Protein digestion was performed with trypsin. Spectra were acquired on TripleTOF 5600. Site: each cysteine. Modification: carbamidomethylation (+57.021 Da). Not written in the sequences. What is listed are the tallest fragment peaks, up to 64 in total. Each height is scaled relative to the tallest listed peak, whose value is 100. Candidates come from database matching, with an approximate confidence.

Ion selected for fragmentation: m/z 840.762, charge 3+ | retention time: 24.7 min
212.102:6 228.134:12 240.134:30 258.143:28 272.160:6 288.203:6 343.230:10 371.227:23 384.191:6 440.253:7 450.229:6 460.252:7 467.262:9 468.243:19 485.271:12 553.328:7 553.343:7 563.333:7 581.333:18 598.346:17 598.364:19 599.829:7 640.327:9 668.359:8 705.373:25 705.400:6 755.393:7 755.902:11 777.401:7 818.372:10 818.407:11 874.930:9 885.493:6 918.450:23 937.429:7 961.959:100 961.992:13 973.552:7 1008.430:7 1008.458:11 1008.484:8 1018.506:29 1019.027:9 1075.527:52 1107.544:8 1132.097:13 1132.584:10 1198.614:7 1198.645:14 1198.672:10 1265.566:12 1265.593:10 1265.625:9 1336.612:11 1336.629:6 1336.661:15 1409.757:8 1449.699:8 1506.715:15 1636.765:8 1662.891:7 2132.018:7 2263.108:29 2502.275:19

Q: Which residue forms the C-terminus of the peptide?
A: Residue: lysine (K).

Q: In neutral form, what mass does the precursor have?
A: Mass (neutral) 2519.264 Da, computed as (m/z − 1.00728) × 3.

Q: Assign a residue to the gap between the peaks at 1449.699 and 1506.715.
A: The interval measures 57.016 and matches glycine (G), residue mass 57.021.

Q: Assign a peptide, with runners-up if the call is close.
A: {"GSIINISSIEGLAGTVACHGYTATK": "secure"}

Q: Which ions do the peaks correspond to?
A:
- 961.959: y19 2+
- 1075.527: y21 2+
- 240.134: b3-H2O
- 2263.108: y22
- 1018.506: y20 2+
- 258.143: b3
- 918.450: y18 2+
- 371.227: b4
- 598.364: b6
- 468.243: b5-NH3
- 581.333: b6-NH3
- 1506.715: y15
- 1132.097: y22 2+
- 228.134: int. IN
- 485.271: b5
- 1008.458: y9
- 818.407: y16 2+
- 343.230: a4
- 1132.584: y22 2+ 13C
- 1265.593: y12
- 640.327: y6
- 874.930: y17 2+
- 467.262: b5-H2O
- 1449.699: y14
- 1107.544: y10
- 668.359: b7-NH3
- 777.401: y7
- 755.393: b8-NH3
- 2132.018: y21-H2O
- 937.429: y8
- 885.493: b9
- 1336.629: y13
- 272.160: int. TVA

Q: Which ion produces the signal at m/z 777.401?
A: That's y7 at m/z 777.401, in other words the last 7 residues (HGYTATK), charge 1+.

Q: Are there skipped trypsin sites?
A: No.

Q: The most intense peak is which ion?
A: It is y19 2+ at m/z 961.959: the last 19 residues (SSIEGLAGTVACHGYTATK), charge 2+.

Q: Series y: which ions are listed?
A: y6, y7, y8, y9, y10, y12, y13, y14, y15, y16, y17, y18, y19, y20, y21 and y22.